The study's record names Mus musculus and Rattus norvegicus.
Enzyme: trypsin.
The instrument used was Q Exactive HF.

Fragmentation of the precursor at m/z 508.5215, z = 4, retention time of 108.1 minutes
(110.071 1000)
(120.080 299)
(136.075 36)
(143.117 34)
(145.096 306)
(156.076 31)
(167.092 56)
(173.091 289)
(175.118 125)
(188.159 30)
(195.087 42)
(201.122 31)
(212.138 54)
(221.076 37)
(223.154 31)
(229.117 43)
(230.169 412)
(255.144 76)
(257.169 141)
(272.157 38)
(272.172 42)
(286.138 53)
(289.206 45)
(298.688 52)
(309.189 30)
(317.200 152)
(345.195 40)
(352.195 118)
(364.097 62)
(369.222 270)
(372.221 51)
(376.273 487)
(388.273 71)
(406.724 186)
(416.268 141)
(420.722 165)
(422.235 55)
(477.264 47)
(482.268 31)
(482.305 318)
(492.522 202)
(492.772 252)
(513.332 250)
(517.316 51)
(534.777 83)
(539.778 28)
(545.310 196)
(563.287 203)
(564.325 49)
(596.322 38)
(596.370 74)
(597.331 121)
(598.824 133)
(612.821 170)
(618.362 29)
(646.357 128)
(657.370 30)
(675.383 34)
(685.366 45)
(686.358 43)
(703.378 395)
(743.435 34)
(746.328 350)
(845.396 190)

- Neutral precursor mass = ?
  It comes to 2030.057 Da, via (m/z − 1.00728) × 4.

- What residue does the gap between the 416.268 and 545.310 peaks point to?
  Delta = 129.042; match: glutamate (E) (residue mass 129.043).

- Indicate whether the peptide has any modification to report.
  Yes, as follows: a TMT 6/10/11-plex tag on the N-terminus, oxidation on M12 and a TMT 6/10/11-plex tag on K14.

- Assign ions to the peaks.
  376.273 (y1) | 513.332 (y2) | 257.169 (y2(2+)) | 482.268 (y6(2+)) | 539.778 (y7(2+)) | 596.322 (y8(2+)) | 317.200 (b1) | 416.268 (b2) | 545.310 (b3) | 646.357 (b4) | 703.378 (b5) | 420.722 (b6(2+)) | 477.264 (b7(2+)) | 534.777 (b8(2+)) | 563.287 (b9(2+)) | 612.821 (b10(2+)) | 686.358 (b11(2+)) | 596.370 (y3-CH4SO) | 743.435 (y4-CH4SO) | 564.325 (y8-CH4SO(2+)) | 685.366 (b5-H2O) | 289.206 (a1) | 388.273 (a2) | 517.316 (a3) | 618.362 (a4) | 675.383 (a5) | 492.522 (prec-CH4SO(4+)) | 167.092 (internal-GH-CO) | 195.087 (internal-GH) | 201.122 (internal-VE-CO) | 229.117 (internal-VE) | 286.138 (internal-LDG) | 110.071 (imm H) | 120.080 (imm F) | 230.169 (cleaved tag) | 492.772 (prec-CH4SO(4+) isotope)

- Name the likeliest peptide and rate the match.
  (tmt)-SVETGHLDGVFM(ox)HK(tmt)
Match confidence: 0.99
Next best: -

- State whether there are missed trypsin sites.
  None were missed.

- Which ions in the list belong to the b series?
  b1, b2, b3, b4, b5, b6, b7, b8, b9, b10 and b11.

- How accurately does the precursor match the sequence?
  The theoretical value, m/z 508.5238, yields a relative error of -4.5 ppm.